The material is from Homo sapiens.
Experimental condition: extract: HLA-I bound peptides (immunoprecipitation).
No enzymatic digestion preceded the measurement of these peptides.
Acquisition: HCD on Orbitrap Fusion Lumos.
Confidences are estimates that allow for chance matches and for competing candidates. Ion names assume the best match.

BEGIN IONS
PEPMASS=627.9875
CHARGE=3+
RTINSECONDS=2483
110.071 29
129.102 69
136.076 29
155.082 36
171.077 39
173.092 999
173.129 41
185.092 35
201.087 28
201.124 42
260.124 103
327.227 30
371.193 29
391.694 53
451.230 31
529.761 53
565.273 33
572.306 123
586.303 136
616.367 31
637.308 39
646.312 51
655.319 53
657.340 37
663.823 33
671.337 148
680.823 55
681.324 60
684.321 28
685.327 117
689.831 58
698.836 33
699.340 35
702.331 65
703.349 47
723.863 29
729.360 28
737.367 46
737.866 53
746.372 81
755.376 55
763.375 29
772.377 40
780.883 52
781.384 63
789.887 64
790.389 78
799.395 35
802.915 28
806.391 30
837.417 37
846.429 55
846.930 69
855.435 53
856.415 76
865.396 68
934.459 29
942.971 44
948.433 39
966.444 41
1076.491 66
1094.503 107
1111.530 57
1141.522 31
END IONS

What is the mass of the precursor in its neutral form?
Mass (neutral) 1880.941 Da, computed as (m/z − 1.00728) × 3.

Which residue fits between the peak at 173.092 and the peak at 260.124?
The gap amounts to 87.032; the matching residue is serine (S) at residue mass 87.032.

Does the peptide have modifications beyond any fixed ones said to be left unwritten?
The answer is no.

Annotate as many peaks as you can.
imm H (110.071); imm Y (136.076); y(2)-H2O+ (155.082); y(2)+ (173.092); internal SL-CO (173.129); internal SP (185.092); b(2)+ (201.087); internal SL (201.124); y(3)+ (260.124); b(4)+ (451.230); b(5)+ (565.273); b(11)-H2O++ (646.312); b(11)++ (655.319); b(6)-H2O+ (684.321); b(6)+ (702.331); b(12)-NH3++ (703.349); b(13)-H2O++ (746.372); b(13)++ (755.376); b(14)-H2O++ (802.915); b(15)-H2O++ (846.429); b(15)-H2O++ iso1 (846.930); b(15)++ (855.435); b(7)+ (865.396); b(8)-H2O+ (948.433); b(8)+ (966.444); b(9)-H2O+ (1076.491); b(9)+ (1094.503)

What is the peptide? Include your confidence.
EALHNHYTQKSLSLSPG
Match confidence: confident